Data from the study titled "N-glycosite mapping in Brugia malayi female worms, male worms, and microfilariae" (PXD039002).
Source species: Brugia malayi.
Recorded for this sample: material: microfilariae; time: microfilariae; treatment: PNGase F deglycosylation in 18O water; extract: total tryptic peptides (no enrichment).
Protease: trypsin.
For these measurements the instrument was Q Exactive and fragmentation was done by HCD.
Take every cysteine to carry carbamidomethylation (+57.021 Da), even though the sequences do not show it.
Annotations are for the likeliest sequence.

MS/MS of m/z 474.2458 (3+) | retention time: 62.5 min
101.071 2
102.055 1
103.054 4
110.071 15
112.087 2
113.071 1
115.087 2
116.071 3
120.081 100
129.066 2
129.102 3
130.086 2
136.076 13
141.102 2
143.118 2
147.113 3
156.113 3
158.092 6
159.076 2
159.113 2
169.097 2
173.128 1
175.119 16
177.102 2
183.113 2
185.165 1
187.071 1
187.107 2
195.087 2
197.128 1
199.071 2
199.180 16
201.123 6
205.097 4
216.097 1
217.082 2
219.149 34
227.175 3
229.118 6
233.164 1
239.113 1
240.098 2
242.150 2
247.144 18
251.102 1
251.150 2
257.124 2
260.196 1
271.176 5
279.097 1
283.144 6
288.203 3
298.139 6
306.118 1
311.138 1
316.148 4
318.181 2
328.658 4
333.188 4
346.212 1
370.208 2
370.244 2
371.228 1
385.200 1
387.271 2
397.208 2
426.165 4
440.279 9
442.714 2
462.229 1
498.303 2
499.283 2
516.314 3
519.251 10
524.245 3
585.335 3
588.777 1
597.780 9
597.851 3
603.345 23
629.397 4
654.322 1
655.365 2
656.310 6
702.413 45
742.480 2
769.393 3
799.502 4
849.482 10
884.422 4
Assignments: {"102.055": "immonium E", "110.071": "immonium H", "112.087": "immonium R-NH3", "120.081": "immonium F", "136.076": "immonium Y", "158.092": "y1-NH3", "159.076": "int. GT", "175.119": "y1", "187.071": "int. GE", "195.087": "int. HG", "199.180": "a2", "201.123": "int. DL-CO", "227.175": "b2", "229.118": "int. DL", "251.102": "int. YD-CO", "251.150": "int. LH", "279.097": "int. YD", "283.144": "int. FY-CO", "311.138": "int. FY", "328.658": "y6^2+", "333.188": "y3", "385.200": "y7^2+", "426.165": "int. FYD", "442.714": "y8^2+", "462.229": "y4", "519.251": "y5", "524.245": "y9^2+", "588.777": "y10-H2O^2+", "597.780": "y10^2+", "654.322": "y11^2+", "656.310": "y6", "769.393": "y7", "884.422": "y8"}
Possible sequences:
  LIFYDLHGEGTR	very strong, 99%
Modified residues: none; Formula: C65H97N17O19; Mass error: +0.6 ppm; Share of listed intensity explained: 50%; Backbone bonds with an ion: 10 of 11; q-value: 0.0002; Protein: Lysine--tRNA ligase (Bma-kars-1, A0A0I9N4I6); Taxon: Brugia malayi; Neutral mass: 1419.716 Da; Order taken from the database: G10-T11